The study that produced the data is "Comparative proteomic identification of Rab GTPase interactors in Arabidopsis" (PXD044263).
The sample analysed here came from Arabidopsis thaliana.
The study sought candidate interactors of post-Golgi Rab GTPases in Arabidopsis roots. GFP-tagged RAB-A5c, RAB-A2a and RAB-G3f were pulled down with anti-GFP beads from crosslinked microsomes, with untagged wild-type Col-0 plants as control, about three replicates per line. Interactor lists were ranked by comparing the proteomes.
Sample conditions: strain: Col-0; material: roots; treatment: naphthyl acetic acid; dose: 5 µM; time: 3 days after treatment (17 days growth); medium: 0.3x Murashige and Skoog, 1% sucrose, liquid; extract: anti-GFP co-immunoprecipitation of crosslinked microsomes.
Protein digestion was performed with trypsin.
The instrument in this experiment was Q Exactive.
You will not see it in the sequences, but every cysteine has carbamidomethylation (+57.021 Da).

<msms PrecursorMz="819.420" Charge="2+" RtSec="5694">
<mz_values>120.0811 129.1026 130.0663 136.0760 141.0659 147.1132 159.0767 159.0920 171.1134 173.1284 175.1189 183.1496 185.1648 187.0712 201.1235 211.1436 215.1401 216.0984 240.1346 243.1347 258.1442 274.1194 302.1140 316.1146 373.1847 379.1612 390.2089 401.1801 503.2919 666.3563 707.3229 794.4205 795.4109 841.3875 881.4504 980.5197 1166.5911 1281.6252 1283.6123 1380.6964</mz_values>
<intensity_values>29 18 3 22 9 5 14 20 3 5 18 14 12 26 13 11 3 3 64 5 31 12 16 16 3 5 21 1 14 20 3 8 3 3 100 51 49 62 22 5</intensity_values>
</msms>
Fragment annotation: 175.1189 -> y1 +R, 390.2089 -> y4 +GTG, 503.2919 -> y5 +L, 666.3563 -> y6 +Y, 794.4205 -> y7 +Q, 881.4504 -> y8 +S, 980.5197 -> y9 +V, 1166.5911 -> y10 +W, 1281.6252 -> y11 +D, 1380.6964 -> y12 +V, 258.1442 -> b3 +GSL, 373.1847 -> y4-NH3, 240.1346 -> b3-H2O, 141.0659 -> internal-GT-H2O, 159.0767 -> internal-GT, 171.1134 -> internal-LG, 173.1284 -> internal-SL-CO, 201.1235 -> internal-SL, 216.0984 -> internal-SQ, 274.1194 -> internal-DW-CO, 302.1140 -> internal-DW, 379.1612 -> internal-SQY, 401.1801 -> internal-VDW, 136.0760 -> imm. Y, 159.0920 -> imm. W
Best match: GSLVDWVSQYLGTGR (almost certain, 99%)
PTMs: none; Calculated mass: 1636.8209 Da; Share of listed intensity explained: 77%; Backbone bonds with an ion: 10 of 14; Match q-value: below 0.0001; Neutral mass: 1636.825 Da; Stretches of unproven order: G1-L3, G12-G14